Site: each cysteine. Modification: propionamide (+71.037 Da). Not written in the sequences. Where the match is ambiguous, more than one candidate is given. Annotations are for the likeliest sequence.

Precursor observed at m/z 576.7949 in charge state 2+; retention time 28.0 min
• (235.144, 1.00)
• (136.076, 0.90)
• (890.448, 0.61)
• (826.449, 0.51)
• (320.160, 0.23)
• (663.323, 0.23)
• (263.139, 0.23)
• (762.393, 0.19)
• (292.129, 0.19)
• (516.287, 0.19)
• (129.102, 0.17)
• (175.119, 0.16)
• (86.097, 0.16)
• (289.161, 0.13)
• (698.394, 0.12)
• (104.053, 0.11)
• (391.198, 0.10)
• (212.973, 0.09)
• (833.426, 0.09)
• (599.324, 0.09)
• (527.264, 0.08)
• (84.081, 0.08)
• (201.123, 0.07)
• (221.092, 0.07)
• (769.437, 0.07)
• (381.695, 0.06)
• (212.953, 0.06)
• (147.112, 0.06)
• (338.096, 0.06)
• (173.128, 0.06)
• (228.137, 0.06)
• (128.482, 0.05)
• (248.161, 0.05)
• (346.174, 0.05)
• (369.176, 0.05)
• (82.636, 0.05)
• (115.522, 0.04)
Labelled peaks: 175.119 -> y1, 289.161 -> y2, 516.287 -> y4, 663.323 -> y5, 762.393 -> y6, 381.695 -> y6++, 833.426 -> y7, 890.448 -> y8, 527.264 -> y9++, 263.139 -> b2, 320.160 -> b3, 391.198 -> b4, 599.324 -> y5-CH4SO, 698.394 -> y6-CH4SO, 826.449 -> y8-CH4SO, 235.144 -> a2, 221.092 -> YG internal, 292.129 -> YGA internal, 86.097 -> imm. L/I, 104.053 -> imm. M, 136.076 -> imm. Y
Possible peptides:
1) VYGAVM(+15.99)NINR - 0.99
Mods: oxidation on M6
Precursor mass error: -0.4 ppm
Intensity explained: 84%
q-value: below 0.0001
Source protein: Glycine N-acyltransferase-like protein (GLYATL3, E1BI09)
Organism: Bos taurus
Residues the ladder does not order: N7-I8

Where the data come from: Species: Bos taurus. Proteins were subjected to digestion with trypsin. Spectra from Q Exactive HF.